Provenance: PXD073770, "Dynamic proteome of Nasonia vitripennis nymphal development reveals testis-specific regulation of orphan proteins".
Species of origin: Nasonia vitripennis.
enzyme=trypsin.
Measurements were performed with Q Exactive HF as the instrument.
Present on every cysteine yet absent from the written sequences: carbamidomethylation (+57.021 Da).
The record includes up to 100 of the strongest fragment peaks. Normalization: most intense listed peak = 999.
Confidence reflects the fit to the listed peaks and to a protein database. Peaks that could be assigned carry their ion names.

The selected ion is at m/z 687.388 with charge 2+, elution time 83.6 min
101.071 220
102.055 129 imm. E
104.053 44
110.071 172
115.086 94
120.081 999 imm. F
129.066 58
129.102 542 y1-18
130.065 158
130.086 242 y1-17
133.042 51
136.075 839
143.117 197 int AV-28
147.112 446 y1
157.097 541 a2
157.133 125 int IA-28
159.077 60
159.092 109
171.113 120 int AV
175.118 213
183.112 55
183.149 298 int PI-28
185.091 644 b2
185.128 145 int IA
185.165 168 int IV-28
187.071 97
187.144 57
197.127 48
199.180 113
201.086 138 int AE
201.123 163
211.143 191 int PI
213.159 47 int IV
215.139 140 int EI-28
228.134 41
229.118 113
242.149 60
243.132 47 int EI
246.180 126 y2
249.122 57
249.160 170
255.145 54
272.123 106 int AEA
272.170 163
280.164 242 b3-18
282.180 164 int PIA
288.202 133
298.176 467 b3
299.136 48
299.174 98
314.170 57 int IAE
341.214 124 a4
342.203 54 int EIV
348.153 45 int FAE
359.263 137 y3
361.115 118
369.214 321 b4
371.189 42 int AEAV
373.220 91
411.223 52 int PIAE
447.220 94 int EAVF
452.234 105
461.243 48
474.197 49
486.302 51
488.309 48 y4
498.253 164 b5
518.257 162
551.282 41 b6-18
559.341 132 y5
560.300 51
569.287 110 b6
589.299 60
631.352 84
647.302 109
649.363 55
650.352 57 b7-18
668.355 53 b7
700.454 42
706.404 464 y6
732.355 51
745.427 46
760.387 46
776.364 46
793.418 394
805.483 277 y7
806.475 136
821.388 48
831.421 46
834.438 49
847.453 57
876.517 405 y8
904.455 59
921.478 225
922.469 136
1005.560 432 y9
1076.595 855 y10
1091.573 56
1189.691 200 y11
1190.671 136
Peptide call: SPIAEAVFAEIVK (prob. 99%)
Modifications: none
Elemental formula: C64H104N14O19
Theoretical neutral mass: 1372.7602 Da
Explained intensity: 63%
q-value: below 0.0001
Species: Nasonia vitripennis
Residues whose order the peaks leave open: S1-P2